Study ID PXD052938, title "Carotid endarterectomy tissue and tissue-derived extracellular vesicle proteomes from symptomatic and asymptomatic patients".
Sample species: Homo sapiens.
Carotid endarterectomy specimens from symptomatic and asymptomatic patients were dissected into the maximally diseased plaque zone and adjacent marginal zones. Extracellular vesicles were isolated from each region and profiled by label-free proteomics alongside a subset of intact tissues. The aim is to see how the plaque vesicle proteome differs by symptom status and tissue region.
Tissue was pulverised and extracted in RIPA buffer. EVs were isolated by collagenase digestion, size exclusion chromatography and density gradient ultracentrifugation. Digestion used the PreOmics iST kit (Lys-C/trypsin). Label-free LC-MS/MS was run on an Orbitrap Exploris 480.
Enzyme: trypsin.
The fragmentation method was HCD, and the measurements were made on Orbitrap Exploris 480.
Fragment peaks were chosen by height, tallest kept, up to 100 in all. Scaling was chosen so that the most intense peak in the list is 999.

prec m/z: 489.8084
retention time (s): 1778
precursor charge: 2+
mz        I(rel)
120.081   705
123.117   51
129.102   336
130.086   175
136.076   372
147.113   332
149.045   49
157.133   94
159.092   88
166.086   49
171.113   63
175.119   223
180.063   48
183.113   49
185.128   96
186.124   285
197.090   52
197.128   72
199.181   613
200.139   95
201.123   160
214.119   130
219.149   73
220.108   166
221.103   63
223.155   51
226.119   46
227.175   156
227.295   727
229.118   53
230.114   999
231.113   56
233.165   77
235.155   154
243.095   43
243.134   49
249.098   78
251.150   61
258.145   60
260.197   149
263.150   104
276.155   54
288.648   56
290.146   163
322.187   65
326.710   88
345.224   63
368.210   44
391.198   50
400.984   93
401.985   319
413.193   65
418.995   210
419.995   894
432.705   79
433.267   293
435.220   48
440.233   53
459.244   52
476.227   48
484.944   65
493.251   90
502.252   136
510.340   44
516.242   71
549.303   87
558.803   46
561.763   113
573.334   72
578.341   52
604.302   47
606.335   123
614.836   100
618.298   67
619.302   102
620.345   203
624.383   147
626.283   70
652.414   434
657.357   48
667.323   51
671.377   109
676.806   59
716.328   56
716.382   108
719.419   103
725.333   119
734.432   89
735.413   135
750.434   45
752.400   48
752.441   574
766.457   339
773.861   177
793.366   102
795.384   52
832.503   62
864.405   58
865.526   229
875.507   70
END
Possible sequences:
1. ILQNHILK: confident, 99%
Formula: C45H79N13O11; Theoretical neutral mass: 977.6022 Da; Error: +0.0 ppm; Intensity explained: 25%; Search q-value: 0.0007; Protein match: Periostin (POSTN, Q15063); Location: 428-435; Specificity: one end was not made by the enzyme; Stretches of unproven order: none
Peak assignments: y1-H2O = 129.102, y1-NH3 = 130.086, y1 = 147.113, a2 = 199.181, b2 = 227.175, y2 = 260.197, y6-NH3^2+ = 368.210, y7^2+ = 433.267, int. LQNH = 493.251, y4 = 510.340, a5 = 578.341, b5 = 606.335, y5 = 624.383, b6 = 719.419, y6-NH3 = 735.413, y6 = 752.441, b7 = 832.503, y7 = 865.526